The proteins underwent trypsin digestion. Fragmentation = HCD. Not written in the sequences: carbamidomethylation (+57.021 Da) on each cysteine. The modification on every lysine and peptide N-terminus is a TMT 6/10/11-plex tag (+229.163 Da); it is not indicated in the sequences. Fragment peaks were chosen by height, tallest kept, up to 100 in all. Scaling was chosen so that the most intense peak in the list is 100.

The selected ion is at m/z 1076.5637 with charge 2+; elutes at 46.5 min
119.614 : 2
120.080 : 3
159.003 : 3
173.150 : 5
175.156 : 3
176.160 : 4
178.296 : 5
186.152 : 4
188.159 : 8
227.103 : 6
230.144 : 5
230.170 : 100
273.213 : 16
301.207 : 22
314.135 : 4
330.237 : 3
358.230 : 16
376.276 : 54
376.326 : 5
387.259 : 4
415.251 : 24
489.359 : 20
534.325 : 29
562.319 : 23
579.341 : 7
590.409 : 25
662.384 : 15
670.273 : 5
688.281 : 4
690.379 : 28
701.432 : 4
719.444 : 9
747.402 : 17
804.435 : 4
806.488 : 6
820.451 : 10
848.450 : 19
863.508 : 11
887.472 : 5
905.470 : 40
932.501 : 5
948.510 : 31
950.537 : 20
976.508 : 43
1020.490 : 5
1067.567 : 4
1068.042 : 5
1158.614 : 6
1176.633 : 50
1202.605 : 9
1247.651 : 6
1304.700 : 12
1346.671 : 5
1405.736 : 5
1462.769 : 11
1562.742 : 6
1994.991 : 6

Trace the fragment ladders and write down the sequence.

Precursor: m/z 1076.5637; charge: 2+; neutral mass: 2151.113 Da.

y ladder from the C-terminus, baseline water + proton = 19.018:
y1 376.276: +357.258 = K(+229.16)
y2 489.359: +113.083 = L/I
y3 590.409: +101.050 = T
y4 719.444: +129.035 = E
y5 806.488: +87.044 = S
y6 863.508: +57.020 = G
y7 950.537: +87.029 = S
y9 1176.633: +226.096 = maybe E + P; order not shown
y(n) 1304.700: +128.067 = maybe Q, or A + G; order not shown
y(n) 1405.736: +101.036 = T
y(n) 1462.769: +57.033 = G
Intact peptide (MH+) less the final y ion: 689.35 = a stretch of undetermined residues

With a proton (1.007) as the starting point, the b ladder from the N-terminus reads:
b1 301.207: +300.200 = A with the terminal +229.16
b2 358.230: +57.023 = G
b3 415.251: +57.021 = G
b4 562.319: +147.068 = F
b5 690.379: +128.060 = Q
b6 747.402: +57.023 = G
b7 848.450: +101.048 = T
b8 905.470: +57.020 = G
b9 976.508: +71.038 = A
b11 1202.605: +226.097 = maybe E + P; order not shown
b13 1346.671: +144.066 = maybe G + S; order not shown
b15 1562.742: +216.071 = maybe D + T, or E + S; order not shown
Gap from the last b ion to MH+ - H2O: 571.37 = a stretch of undetermined residues

These singly charged ions give only part of the sequence: AGGFQGTGA(226.097 Da)SGSETLK. Read L as L or I.

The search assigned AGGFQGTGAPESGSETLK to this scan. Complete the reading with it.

The gap of 226.097 is PE, calculated 226.095.
Its calculated mass is 2151.121 Da, and the precursor gives 2151.113.

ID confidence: 99%
Explained peaks:
m/z 230.170: tag ion
m/z 376.276: y1
m/z 1176.633: y9
m/z 976.508: b9
m/z 905.470: b8
m/z 948.510: a9
m/z 534.325: a4
m/z 690.379: b5
m/z 590.409: y3
m/z 415.251: b3
m/z 562.319: b4
m/z 301.207: b1
m/z 950.537: y7
m/z 489.359: y2
m/z 848.450: b7
m/z 747.402: b6
m/z 358.230: b2
m/z 273.213: a1
m/z 662.384: a5
m/z 1304.700: y11
m/z 1462.769: y13
m/z 863.508: y6
m/z 820.451: a7
m/z 1202.605: b11
m/z 719.444: y4
m/z 1562.742: b15
m/z 227.103: internal PE
m/z 806.488: y5
m/z 1158.614: y9-H2O
m/z 887.472: b8-H2O
m/z 1405.736: y12
m/z 1346.671: b13
m/z 1067.567: parent-H2O++
m/z 314.135: internal PES
m/z 387.259: a3
m/z 701.432: y4-H2O
m/z 330.237: a2
m/z 120.080: imm. F